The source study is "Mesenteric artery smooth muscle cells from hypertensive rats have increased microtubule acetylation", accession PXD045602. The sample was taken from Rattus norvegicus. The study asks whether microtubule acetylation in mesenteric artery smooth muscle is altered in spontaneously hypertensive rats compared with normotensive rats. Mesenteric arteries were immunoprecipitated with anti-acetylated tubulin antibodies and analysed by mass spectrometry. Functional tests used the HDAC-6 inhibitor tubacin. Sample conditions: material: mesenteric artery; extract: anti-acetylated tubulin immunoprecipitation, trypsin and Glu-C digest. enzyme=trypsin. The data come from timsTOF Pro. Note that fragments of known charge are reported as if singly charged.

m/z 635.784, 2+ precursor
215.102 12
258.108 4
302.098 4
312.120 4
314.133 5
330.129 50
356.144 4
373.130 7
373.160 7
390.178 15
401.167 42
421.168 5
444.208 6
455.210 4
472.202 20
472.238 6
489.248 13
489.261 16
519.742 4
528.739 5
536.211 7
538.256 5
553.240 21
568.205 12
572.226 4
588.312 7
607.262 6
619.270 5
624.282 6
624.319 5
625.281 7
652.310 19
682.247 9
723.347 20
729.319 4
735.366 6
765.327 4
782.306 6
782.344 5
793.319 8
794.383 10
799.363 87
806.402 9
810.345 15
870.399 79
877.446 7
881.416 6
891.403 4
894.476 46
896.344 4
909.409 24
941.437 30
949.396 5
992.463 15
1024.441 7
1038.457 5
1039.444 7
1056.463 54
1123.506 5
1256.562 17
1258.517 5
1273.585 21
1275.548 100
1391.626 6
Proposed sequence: DVDAAYM(+15.99)NKVE
Chance of being right: 99%
Not ruled out: none
Chemical formula: C53H83N13O21S
Theoretical neutral mass: 1269.5547 Da
Explained intensity: 56%
Cleavages seen: 8 of 10
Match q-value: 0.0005
Measured neutral mass: 1269.553 Da
Peptide ends: one end was not made by the enzyme
Residues whose order the peaks leave open: D1-V2, Y6-M7
Annotated peaks:
b2 215.102
internal DAA 258.108
b3-18 312.120
b3 330.129
internal M(+15.99)NK 390.178
b4 401.167
internal DAAY 421.168
a5 444.208
b5 472.202
y4-17 472.238
internal M(+15.99)NKV 489.248
y4 489.261
y9^2+ 528.739
internal YM(+15.99)NK 553.240
y5-17 619.270
y6-64 735.366
b7 782.306
y6-17 782.344
y6 799.363
y7-64 806.402
y7 870.399
b8 896.344
y8 941.437
y9-64 992.463
b9 1024.441
y9-18 1038.457
y9-17 1039.444
y9 1056.463
b10 1123.506